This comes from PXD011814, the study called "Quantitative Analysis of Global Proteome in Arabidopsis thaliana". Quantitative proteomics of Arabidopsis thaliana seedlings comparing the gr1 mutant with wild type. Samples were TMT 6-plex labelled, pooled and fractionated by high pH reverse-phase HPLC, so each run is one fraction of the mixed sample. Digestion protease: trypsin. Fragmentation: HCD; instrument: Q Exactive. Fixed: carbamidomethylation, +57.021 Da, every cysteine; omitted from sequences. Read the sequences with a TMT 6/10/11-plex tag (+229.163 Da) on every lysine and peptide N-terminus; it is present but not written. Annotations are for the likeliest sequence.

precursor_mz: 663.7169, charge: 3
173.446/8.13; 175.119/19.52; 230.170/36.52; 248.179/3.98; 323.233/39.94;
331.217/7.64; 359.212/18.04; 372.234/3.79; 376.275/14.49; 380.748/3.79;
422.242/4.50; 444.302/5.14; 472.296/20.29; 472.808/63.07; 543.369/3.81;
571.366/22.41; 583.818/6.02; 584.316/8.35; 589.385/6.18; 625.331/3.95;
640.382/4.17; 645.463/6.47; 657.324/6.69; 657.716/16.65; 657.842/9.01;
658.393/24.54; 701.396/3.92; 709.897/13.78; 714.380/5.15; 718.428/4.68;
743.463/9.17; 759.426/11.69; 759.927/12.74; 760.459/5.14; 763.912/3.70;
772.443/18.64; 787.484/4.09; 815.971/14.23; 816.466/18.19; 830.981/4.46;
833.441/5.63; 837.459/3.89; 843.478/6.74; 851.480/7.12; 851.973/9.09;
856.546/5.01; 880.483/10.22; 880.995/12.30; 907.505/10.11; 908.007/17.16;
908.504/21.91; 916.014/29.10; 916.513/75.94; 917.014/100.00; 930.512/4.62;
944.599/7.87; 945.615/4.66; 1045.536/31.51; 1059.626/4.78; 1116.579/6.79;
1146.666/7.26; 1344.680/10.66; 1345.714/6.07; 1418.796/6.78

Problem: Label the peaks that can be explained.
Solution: y6²⁺ at 472.808, y3²⁺ at 323.233, whole tag at 230.170, b8 at 1045.536, b4 at 658.393, b3 at 571.366, b13²⁺ isotope at 908.504, b2 at 472.296, y1 at 175.119, b5 at 772.443, y13²⁺ isotope at 816.466, b1 at 359.212, b13²⁺ at 908.007, prec-H2O³⁺ at 657.716, y13²⁺ at 815.971, y11²⁺ at 709.897, y12²⁺ isotope at 759.927, y12²⁺ at 759.426, b11 at 1344.680, y4-NH3 at 743.463, y6 at 944.599, a1 at 331.217, y8 at 1146.666, b12²⁺ at 851.480, b9 at 1116.579, y11 at 1418.796, b6 at 843.478, y3 at 645.463, a2 at 444.302, y5-NH3 at 856.546, y7 at 1059.626, b7 at 930.512, b4-H2O at 640.382, a3 at 543.369, y4²⁺ at 380.748, y4-NH3²⁺ at 372.234

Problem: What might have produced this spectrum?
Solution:
1. ELVSNASDALDKLR: almost certain, 99%

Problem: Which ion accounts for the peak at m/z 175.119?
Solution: The peak at m/z 175.119 belongs to y1, i.e. the last residue (R), charge 1+.

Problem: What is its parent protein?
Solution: Heat shock protein 90-5, chloroplastic (HSP90-5, Q9SIF2), residues 106 to 119; it is shared, with other genes numbering 2.

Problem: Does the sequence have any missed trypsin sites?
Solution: The number of missed sites is 1: after K12.